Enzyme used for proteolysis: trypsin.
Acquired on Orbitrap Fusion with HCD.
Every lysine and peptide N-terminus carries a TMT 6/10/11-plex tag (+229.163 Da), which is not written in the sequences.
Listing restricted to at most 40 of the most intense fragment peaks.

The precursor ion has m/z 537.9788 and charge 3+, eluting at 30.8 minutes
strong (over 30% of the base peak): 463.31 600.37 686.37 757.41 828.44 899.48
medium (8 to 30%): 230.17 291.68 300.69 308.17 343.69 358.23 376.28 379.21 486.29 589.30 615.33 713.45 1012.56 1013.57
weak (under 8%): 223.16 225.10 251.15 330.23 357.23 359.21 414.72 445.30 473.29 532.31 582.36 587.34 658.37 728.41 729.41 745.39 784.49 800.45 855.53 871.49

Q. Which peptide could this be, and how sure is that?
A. QQEAAAALHSK
Reliability: firm

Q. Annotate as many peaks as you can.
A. {"463.31": "y2", "600.37": "y3", "757.41": "b5", "828.44": "b6", "899.48": "b7", "686.37": "b4", "300.69": "y3++", "615.33": "b3", "376.28": "y1", "230.17": "cleaved tag", "291.68": "y3-H2O++", "1013.57": "b8 isotope", "486.29": "b2", "358.23": "b1", "1012.56": "b8", "713.45": "y4", "582.36": "y3-H2O", "729.41": "a5", "784.49": "y5", "251.15": "internal-LH", "225.10": "internal-HS", "445.30": "y2-H2O", "587.34": "a3", "800.45": "a6", "871.49": "a7", "330.23": "a1", "658.37": "a4", "855.53": "y6", "357.23": "y4++", "223.16": "y2-H2O++"}

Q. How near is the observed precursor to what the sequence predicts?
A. Error in ppm: 0.0 (calculated m/z 537.9788).

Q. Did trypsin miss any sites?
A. None.

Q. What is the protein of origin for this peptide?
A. Enhancer of mRNA-decapping protein 4 homolog (Ge-1, Q9VKK1), residues 925 to 935.

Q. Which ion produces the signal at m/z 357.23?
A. The ion y4++ accounts for m/z 357.23: the last 4 residues (LHSK), charge 2+.